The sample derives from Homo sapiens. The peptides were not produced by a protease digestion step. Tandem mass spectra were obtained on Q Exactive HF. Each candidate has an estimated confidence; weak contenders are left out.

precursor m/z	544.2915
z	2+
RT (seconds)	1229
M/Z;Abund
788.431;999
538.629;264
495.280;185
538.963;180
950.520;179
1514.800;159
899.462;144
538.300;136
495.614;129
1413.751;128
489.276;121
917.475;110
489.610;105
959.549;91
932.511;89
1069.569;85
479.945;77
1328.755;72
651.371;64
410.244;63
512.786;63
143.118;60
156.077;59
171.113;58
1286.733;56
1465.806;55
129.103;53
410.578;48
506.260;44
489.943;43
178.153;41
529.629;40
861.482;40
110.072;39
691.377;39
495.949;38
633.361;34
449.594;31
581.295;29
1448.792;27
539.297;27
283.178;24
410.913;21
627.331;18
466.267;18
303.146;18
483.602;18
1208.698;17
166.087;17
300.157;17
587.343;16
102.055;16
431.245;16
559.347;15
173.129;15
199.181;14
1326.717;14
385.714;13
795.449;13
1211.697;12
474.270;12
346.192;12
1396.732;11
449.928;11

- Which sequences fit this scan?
  GLEPGKGRHH [confident, 99%]

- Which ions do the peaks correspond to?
    102.06 immonium E
  110.07 immonium H
  143.12 a2
  156.08 y1
  171.11 b2
  283.18 PGK internal
  300.16 b3
  346.19 y6²⁺
  506.26 y4
  633.36 PGKGRH internal
  691.38 y6
  788.43 y7
  795.45 b8
  899.46 y8-H2O
  917.48 y8
  932.51 b9

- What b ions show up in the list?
  b2, b3, b8 and b9.

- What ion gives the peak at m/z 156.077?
  It is y1 at m/z 156.077: the last residue (H), charge 1+.

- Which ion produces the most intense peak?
  The ion observed at m/z 788.431 is y7. It represents the last 7 residues (PGKGRHH), charge 1+.